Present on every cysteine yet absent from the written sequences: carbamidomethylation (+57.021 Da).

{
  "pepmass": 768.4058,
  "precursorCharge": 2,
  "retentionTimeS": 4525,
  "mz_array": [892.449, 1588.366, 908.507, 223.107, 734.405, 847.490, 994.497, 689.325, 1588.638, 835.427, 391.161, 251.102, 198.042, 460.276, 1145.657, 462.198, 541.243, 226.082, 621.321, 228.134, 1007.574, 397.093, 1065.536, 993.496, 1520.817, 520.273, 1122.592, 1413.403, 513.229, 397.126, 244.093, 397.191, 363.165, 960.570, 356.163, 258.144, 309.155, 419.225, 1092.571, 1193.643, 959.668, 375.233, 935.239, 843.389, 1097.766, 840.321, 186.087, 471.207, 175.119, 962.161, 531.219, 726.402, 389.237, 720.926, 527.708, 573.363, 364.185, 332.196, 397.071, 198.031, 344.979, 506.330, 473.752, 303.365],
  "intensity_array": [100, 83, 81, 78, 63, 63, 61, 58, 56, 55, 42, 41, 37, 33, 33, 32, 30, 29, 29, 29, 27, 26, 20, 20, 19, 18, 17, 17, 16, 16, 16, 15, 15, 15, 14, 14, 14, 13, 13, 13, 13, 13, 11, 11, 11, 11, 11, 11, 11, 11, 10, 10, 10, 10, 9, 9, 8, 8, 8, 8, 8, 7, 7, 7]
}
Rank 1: (+42.01)-SNFANLIITTNASK, 99%
Mods: acetylation on the N-terminus
Monoisotopic mass: 1534.7991 Da
Error: -1.4 ppm
Cleavages seen: 9 of 13
Source protein: Putative tubulin-specific chaperone B (Tubulin folding cofactor B) (G4V5V7)
Taxon: Schistosoma mansoni
Residues whose order the peaks leave open: S1-N2, N11-K14
Peak labels:
226.08 → b2-H2O
244.09 → b2
363.17 → a3
391.16 → b3
419.23 → y4
462.20 → b4
520.27 → y5
621.32 → y6
689.33 → b6
734.41 → y7
847.49 → y8
960.57 → y9
1145.66 → y11
Probably co-isolated: SYISGFQPTQADVSTFIALEK (3+, m/z 768.06): b2 251.10, b3 364.19, y3 389.24, y4 460.28, y5 573.36, y8 908.51, y9 1007.57, y11 1193.64

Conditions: The sample was sourced from Schistosoma mansoni. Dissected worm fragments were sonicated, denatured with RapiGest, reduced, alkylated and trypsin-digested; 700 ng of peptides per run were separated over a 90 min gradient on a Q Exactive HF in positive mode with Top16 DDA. Experimental condition: material: esophageal fragment of adult worm; time: adult, 45 days after mouse infection. The sample was digested using trypsin. Measurements were performed with Q Exactive HF as the instrument.